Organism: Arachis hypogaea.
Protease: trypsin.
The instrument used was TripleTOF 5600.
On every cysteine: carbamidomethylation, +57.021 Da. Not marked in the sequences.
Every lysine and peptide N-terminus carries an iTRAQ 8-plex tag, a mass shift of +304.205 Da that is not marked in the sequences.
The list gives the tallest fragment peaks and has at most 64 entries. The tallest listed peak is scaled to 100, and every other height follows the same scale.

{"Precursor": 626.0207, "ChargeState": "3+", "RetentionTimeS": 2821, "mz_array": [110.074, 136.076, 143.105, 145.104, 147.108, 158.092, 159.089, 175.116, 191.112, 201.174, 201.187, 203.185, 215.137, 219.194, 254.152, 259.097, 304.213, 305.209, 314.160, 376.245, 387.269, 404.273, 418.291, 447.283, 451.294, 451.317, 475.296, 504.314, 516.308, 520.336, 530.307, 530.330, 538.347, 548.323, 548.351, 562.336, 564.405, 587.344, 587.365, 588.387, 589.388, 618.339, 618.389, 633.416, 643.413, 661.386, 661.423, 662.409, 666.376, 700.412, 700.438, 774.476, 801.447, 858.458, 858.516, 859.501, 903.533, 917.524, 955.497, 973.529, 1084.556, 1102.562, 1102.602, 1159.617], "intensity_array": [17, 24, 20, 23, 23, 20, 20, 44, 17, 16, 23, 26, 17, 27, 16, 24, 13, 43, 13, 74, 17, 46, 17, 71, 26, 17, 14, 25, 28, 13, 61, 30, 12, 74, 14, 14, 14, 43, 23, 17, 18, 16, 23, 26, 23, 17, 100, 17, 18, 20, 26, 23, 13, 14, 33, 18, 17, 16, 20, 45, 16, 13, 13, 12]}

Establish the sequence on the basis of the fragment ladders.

The precursor, m/z 626.0207 with charge state 3+, has neutral mass 1875.040 Da.

From the C-terminus, the y series, with water plus one proton (19.018) as its origin:
y1 175.116: +156.098 = R
y3 387.269: +212.153 = possibly L/I + V
y4 516.308: +129.039 = E
y5 587.344: +71.036 = A
y6 700.438: +113.094 = L/I
y8 858.516: +158.078 = possibly A + S, or G + T
y9 973.529: +115.013 = D
y10 1102.562: +129.033 = E
Difference between MH+ and the last y ion: 773.49 = an open gap

For the b series, read from the N-terminus and start from a proton (1.007):
b1 376.245: +375.238 = A with the terminal +304.21
b2 447.283: +71.038 = A
b3 548.323: +101.040 = T
b4 661.423: +113.100 = L/I
b6 903.533: +242.110 = possibly E + L/I, or N + Q

Between the cleavages of b 661.423 and y 1102.562, by the precursor mass: 113.07 = L/I

Combined: AATLLED(158.078 Da)LAE(212.153 Da)R. These steps give only the mass of each gap. Mass does not tell L from I, so L stands for either.

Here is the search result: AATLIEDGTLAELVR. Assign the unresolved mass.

Gap 158.078 -> GT (158.069)
Gap 212.153 -> LV (212.152)
Whole peptide: calculated 1875.062 Da, measured 1875.040.

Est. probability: 0.99
Fragment annotation:
661.423: b4
376.245: b1
548.323: b3
447.283: b2
973.529: y9
175.116: y1
305.209: whole tag
587.344: y5
858.516: y8
530.330: b3-H2O
516.308: y4
633.416: a4
700.438: y6
643.413: b4-H2O
158.092: y1-NH3
955.497: y9-H2O
387.269: y3
903.533: b6
1084.556: y10-H2O
1102.562: y10
520.336: a3